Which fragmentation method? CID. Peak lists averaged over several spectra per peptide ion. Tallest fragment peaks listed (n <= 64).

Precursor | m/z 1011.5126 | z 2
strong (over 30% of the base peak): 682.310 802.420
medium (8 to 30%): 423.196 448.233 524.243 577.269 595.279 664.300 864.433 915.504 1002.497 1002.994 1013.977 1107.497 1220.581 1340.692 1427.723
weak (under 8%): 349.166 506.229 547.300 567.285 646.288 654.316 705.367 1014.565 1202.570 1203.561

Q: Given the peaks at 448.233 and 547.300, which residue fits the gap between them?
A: They sit 99.067 apart, and that matches valine (V) (residue mass 99.068).

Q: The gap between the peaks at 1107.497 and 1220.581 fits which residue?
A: The two peaks differ by 113.084; this matches leucine or isoleucine (L/I), residue mass 113.084.

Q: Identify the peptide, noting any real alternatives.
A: FFQTASPDNVLPGTVVDSK
Reliability: secure, 99%

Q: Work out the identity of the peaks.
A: 802.420 y8 | 682.310 b6 | 915.504 y9 | 595.279 b5 | 1340.692 y13 | 1220.581 b11 | 664.300 b6-H2O | 577.269 b5-H2O | 1002.994 p-NH3++ | 423.196 b3 | 524.243 b4 | 448.233 y4 | 864.433 y17++ | 1107.497 b10 | 1427.723 y14 | 1002.497 p-H2O++ | 349.166 y3 | 547.300 y5 | 705.367 y7 | 1203.561 b11-NH3 | 506.229 b4-H2O | 567.285 a5 | 1014.565 y10 | 654.316 a6 | 1202.570 b11-H2O